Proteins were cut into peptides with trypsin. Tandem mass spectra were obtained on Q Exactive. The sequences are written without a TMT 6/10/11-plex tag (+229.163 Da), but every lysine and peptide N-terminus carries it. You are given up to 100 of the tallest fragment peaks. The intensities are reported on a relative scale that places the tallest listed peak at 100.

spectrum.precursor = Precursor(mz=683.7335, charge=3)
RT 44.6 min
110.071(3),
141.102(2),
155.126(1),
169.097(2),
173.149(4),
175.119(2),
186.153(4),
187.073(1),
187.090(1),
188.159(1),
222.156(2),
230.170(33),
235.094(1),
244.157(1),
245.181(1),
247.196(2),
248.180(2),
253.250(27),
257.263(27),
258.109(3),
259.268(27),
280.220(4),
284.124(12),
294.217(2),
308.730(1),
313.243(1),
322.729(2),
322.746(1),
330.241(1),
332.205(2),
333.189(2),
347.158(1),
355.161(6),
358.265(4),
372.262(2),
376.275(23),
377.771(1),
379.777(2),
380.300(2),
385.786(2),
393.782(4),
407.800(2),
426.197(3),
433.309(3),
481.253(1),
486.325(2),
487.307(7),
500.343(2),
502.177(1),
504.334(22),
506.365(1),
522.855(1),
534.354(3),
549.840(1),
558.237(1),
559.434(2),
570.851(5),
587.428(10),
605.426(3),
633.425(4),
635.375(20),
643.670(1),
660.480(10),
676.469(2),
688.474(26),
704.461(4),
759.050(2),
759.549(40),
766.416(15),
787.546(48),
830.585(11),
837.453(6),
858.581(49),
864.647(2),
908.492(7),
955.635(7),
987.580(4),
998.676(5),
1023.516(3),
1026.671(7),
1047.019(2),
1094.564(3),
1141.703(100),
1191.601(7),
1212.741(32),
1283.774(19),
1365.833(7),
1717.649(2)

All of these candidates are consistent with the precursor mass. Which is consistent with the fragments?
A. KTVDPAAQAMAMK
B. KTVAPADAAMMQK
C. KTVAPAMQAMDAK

Answer: B
In terms of matched b and y ions, the counts are 9 for A, 19 for B and 12 for C.

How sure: 99%
Ion assignments: 376.275: y1; 504.334: y2; 635.375: y3; 766.416: y4; 837.453: y5; 908.492: y6; 1023.516: y7; 1094.564: y8; 1191.601: y9; 587.428: b1; 294.217: b1(2+); 688.474: b2; 787.546: b3; 858.581: b4; 955.635: b5; 1026.671: b6; 1141.703: b7; 1212.741: b8; 1283.774: b9; 358.265: y1-H2O; 486.325: y2-H2O; 487.307: y2-NH3; 244.157: y2-NH3(2+); 559.434: a1; 660.480: a2; 759.549: a3; 830.585: a4; 998.676: a6; 141.102: internal AP-CO; 169.097: internal AP; 187.073: internal AD; 258.109: internal ADA; 284.124: internal PAD; 355.161: internal APAD; 426.197: internal PADAA; 230.170: cleaved tag